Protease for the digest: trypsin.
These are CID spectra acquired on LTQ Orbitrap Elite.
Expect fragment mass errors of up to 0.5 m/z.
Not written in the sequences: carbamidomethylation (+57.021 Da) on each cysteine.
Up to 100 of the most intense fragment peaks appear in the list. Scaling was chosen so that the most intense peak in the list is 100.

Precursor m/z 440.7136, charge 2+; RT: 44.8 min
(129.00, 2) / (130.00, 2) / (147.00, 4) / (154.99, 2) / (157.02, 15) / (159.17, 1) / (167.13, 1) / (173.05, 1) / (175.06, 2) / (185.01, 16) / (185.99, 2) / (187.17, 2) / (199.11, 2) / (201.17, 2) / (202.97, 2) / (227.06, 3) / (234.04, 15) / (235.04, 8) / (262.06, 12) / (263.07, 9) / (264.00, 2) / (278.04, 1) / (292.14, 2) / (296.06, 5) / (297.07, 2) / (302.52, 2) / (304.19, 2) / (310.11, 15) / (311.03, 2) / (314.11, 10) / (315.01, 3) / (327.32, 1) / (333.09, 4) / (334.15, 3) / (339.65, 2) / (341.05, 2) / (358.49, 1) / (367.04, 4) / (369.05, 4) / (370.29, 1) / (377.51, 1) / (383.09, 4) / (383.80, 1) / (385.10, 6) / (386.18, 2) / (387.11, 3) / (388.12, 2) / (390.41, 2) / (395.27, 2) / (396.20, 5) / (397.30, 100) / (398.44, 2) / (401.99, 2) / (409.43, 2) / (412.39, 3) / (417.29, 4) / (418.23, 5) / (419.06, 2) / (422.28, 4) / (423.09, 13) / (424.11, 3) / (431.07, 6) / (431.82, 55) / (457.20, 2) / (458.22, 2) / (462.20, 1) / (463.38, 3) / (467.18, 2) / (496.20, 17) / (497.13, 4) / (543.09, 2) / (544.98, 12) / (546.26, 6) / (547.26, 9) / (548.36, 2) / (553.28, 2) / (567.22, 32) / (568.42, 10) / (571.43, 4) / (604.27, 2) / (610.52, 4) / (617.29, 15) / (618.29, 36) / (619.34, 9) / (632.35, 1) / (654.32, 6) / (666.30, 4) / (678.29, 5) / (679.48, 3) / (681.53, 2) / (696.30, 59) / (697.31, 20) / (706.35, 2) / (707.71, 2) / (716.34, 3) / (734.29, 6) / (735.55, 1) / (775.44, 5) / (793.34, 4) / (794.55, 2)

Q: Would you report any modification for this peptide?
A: Nope.

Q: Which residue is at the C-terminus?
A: Residue: lysine (K).

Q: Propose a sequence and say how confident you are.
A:
  SPEAWYK (99%)

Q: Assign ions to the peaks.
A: 147.00 y1 | 157.02 a2 | 185.01 b2 | 296.06 b3-H2O | 310.11 y2 | 314.11 b3 | 367.04 b4-H2O | 385.10 b4 | 386.18 b4+i | 397.30 y6^2 | 431.82 precursor-H2O^2 | 496.20 y3 | 497.13 y3+i | 567.22 y4 | 568.42 y4+i | 678.29 y5-H2O | 679.48 y5-H2O+i | 696.30 y5 | 697.31 y5+i | 716.34 b6-H2O | 734.29 b6 | 793.34 y6

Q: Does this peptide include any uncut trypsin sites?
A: No missed cleavages.